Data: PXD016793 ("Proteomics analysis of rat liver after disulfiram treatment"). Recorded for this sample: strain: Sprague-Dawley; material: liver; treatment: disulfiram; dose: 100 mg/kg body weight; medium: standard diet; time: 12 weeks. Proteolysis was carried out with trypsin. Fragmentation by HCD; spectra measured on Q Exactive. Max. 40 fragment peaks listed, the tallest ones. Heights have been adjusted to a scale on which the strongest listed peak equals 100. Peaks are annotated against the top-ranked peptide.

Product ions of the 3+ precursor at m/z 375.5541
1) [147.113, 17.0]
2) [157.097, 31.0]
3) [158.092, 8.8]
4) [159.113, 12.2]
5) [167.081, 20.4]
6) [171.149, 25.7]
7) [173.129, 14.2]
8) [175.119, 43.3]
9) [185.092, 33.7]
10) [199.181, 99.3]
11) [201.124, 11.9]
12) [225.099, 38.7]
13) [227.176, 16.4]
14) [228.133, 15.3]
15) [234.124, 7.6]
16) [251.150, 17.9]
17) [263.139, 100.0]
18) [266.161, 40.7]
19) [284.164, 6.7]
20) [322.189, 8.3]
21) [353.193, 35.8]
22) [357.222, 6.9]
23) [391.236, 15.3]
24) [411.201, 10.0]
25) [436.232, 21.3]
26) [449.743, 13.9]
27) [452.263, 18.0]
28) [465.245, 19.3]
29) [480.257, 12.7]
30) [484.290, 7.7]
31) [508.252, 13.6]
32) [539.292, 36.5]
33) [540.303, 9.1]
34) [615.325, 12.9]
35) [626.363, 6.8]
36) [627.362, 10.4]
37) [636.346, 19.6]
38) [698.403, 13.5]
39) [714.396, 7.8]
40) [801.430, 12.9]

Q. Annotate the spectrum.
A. 199.181 = a2; 227.176 = b2; 263.139 = y2; 353.193 = internal SHK; 391.236 = y3; 411.201 = internal SVSH; 449.743 = y8^2+; 452.263 = internal VSHK; 508.252 = internal PSVSH; 615.325 = y5; 636.346 = internal PSVSHK; 714.396 = y6; 801.430 = y7

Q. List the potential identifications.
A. ILPSVSHKPF (0.99)

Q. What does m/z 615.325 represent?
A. The ion observed at m/z 615.325 is y5. It represents the last 5 residues (SHKPF), charge 1+.

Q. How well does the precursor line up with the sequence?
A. The calculated value is m/z 375.5536, and the resulting error is +1.3 ppm.

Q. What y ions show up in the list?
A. y2, y3, y5, y6, y7 and y8.

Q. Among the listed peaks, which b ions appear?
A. b2.